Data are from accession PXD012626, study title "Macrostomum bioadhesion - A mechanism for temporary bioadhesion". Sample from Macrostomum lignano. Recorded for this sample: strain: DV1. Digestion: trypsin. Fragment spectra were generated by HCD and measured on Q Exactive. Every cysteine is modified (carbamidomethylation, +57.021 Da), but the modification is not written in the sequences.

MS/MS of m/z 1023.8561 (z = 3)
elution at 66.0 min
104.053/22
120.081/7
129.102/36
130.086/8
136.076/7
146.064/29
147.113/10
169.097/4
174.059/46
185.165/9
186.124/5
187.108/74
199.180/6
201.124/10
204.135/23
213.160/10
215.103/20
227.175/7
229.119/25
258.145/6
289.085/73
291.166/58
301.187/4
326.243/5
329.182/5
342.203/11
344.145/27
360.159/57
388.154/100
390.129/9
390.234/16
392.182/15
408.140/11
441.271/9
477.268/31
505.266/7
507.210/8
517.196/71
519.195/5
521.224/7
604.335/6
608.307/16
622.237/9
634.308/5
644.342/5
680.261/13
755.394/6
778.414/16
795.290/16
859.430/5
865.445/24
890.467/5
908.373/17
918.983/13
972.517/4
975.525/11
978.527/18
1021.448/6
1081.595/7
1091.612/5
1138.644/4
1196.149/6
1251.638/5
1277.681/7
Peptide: [+42.0106]-MDVEYDIIVLGTGLKECILSGLMSVSGK
ID confidence: 99%
Theoretical neutral mass: 3068.5484 Da; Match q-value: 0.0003; Measured neutral mass: 3068.546 Da
Assigned peaks:
147.113  y1+
204.135  y2+
291.166  y3+
390.234  y4+
477.268  y5+
608.307  y6+
778.414  y8+
865.445  y9+
978.527  y10+
1091.612  y11+
1251.638  y12+
890.467  y17++
918.983  y18++
975.525  y19++
1081.595  y21++
174.059  b1+
289.085  b2+
388.154  b3+
517.196  b4+
680.261  b5+
795.290  b6+
908.373  b7+
1021.448  b8+
129.102  y1-H2O+
130.086  y1-NH3+
186.124  y2-H2O+
187.108  y2-NH3+
146.064  a1+
360.159  a3+
185.165  int IV-CO
199.180  int II-CO
201.124  int LS
213.160  int IV
215.103  int DV
227.175  int II
229.119  int VE
258.145  int KE
326.243  int IIV
329.182  int LGTG
342.203  int DII
344.145  int DVE
390.129  int EYD-H2O
392.182  int VEY
408.140  int EYD
441.271  int DIIV
505.266  int YDII
507.210  int DVEY
521.224  int EYDI
104.053  imm. M
136.076  imm. Y